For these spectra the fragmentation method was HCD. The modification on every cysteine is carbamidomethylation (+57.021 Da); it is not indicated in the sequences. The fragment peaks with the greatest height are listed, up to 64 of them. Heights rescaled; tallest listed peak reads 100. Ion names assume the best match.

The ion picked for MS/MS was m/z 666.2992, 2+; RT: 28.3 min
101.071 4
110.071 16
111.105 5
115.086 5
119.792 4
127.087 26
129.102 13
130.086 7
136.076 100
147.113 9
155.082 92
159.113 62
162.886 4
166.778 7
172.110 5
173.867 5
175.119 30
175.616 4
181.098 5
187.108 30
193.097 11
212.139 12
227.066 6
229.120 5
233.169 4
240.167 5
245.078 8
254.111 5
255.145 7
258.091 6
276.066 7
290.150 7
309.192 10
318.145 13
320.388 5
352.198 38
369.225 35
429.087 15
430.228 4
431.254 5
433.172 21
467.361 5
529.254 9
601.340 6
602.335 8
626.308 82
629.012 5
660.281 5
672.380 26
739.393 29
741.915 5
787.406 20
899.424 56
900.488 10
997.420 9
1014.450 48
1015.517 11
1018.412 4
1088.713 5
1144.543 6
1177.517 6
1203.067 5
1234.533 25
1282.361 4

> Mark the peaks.
175.119 is y1, 369.225 is y3, 529.254 is y4, 626.308 is y5, 739.393 is y6, 899.424 is y7, 1014.450 is y8, 1177.517 is y9, 1234.533 is y10, 155.082 is b2, 318.145 is b3, 433.172 is b4, 255.145 is y2-17, 352.198 is y3-17, 997.420 is y8-17, 127.087 is a2, 290.150 is a3, 258.091 is internal PC, 276.066 is internal N(+0.98)C, 136.076 is imm Y

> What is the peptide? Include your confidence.
1. PGYN(+0.98)CLPCPPR, 0.99

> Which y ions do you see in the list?
y1, y3, y4, y5, y6, y7, y8, y9 and y10.

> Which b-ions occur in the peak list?
b2, b3 and b4.

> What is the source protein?
Thrombospondin-1 (THBS1, P07996), residues 613 to 623.

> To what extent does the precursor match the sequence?
Theory gives m/z 666.2972; the error is then +3.0 ppm.